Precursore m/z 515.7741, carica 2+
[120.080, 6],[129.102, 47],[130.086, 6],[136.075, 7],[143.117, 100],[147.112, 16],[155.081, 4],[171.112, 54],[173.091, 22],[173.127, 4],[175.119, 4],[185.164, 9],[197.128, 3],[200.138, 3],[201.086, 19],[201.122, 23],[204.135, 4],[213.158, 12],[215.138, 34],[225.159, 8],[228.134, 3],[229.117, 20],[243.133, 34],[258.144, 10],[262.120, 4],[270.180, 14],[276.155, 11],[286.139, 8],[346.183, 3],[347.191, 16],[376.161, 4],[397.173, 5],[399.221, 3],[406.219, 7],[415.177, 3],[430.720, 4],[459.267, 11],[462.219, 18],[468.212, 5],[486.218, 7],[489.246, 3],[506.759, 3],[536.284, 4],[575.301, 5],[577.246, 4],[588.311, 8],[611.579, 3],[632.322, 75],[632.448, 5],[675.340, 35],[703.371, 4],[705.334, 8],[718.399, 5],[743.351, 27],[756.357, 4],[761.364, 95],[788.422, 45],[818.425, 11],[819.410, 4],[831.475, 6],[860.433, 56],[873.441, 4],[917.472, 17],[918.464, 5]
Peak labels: [(147.112, "y1+"), (276.155, "y2+"), (347.191, "y3+"), (462.219, "y4+"), (575.301, "y5+"), (632.322, "y6+"), (761.364, "y7+"), (860.433, "y8+"), (430.720, "y8++"), (171.112, "b2+"), (270.180, "b3+"), (399.221, "b4+"), (129.102, "y1-H2O+"), (130.086, "y1-NH3+"), (258.144, "y2-H2O+"), (743.351, "y7-H2O+"), (143.117, "a2+"), (173.091, "internal-AE-CO"), (185.164, "internal-LV-CO"), (201.086, "internal-AE"), (201.122, "internal-VE-CO"), (213.158, "internal-LV"), (229.117, "internal-VE"), (286.139, "internal-VEG")]
Peptide: GLVEGLDAEK [99%]
Theoretical neutral mass: 1029.5342 Da; Share of listed intensity explained: 66%; Protein's organism: Caenorhabditis elegans; Neutral mass: 1029.534 Da

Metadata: Source organism: Caenorhabditis elegans. Sample conditions: material: embryos; treatment: heat stress (26 °C); extract: GFP-Trap immunoprecipitation. The proteins were cleaved with trypsin. Setup: Orbitrap Exploris 480, HCD.